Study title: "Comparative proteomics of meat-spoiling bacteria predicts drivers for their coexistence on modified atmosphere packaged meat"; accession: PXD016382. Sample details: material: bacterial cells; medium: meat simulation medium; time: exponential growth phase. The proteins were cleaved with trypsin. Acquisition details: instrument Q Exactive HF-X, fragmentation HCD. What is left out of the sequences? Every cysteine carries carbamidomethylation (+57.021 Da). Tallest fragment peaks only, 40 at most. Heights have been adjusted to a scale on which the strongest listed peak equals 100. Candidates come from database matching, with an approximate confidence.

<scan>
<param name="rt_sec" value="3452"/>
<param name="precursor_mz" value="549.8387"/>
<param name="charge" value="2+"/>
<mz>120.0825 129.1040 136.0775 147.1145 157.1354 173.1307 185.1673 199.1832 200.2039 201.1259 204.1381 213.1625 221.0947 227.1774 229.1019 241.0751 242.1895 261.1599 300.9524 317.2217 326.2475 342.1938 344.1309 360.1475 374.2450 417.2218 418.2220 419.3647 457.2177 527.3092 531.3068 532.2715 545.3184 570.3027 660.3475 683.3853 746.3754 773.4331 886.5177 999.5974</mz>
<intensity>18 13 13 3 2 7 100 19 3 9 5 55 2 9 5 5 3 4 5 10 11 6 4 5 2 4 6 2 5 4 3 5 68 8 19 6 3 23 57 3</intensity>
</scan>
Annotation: y1 +K = 147.1145; y2 +G = 204.1381; y3 +L = 317.2217; y5 +PM = 545.3184; y6 +D = 660.3475; y7 +L = 773.4331; y8 +L = 886.5177; y9 +I = 999.5974; b2 +VI = 213.1625; b3 +L = 326.2475; y1-18 = 129.1040; a2 = 185.1673; int. IL-28 = 199.1832; int. IL = 227.1774; int. PM = 229.1019; int. DPM = 344.1309; int. LDPM = 457.2177
Matches:
1. VILLDPMLGK (0.99)
PTMs: none | Elemental formula: C51H91N11O13S | Calculated mass: 1097.6519 Da | Error: +10.0 ppm | Matched intensity: 76% | Bond coverage: 8 of 9 | Protein: MBL fold metallo-hydrolase (RAK27_10175, A0AAW9JTX6) | Species: Carnobacterium maltaromaticum | Observed mass: 1097.663 Da | Order not shown by the fragments: P6-M7